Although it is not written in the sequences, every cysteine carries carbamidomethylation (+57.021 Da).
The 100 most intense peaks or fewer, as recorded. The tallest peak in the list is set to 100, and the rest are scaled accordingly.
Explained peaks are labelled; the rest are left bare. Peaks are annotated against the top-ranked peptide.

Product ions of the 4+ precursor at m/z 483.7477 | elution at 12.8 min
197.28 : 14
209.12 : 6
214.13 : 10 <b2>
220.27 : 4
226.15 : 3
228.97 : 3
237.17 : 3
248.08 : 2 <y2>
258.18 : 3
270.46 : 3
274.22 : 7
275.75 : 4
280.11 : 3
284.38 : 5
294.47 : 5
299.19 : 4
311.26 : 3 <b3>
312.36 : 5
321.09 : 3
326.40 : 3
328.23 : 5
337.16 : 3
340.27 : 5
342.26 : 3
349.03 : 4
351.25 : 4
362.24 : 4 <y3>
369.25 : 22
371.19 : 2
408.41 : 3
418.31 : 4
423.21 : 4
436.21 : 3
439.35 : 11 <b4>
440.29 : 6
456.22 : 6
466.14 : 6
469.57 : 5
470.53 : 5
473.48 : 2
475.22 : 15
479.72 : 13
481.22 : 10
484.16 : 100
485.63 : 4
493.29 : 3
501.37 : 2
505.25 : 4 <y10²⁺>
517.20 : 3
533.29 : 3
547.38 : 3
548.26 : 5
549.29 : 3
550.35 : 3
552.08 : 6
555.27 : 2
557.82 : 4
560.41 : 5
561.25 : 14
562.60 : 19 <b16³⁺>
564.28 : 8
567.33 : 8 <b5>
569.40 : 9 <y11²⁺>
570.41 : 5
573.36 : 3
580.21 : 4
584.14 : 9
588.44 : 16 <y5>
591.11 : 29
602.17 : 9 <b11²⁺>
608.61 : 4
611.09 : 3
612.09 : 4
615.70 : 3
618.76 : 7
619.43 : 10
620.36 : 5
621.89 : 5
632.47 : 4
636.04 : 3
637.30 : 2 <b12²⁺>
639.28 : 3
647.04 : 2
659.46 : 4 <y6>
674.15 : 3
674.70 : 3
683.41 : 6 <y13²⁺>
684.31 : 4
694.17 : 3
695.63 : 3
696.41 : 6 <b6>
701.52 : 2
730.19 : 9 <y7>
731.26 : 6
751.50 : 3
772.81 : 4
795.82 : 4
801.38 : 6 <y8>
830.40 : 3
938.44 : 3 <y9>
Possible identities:
1. GRPQQEVQAHAAAPENTK (prob. 0.99)
PTMs: none; Molecular formula: C80H130N28O28; Precursor error: +0.4 ppm; Intensity explained: 20%; Bond coverage: 14 of 17; Taxon: Mus musculus; Measured neutral mass: 1930.962 Da; Residues whose order the peaks leave open: G1-R2, P14-E15, T17-K18

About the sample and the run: The sample was obtained from Mus musculus. Sample details: material: oncogene-expressing (E1A, HRas G12V) mouse embryonic fibroblasts; genotype: Rnf144b knockdown (shRNA); medium: DMEM with 10% FBS. Digested with trypsin. Instrument: Orbitrap Eclipse, HCD. Expect fragment mass errors of up to 0.5 m/z.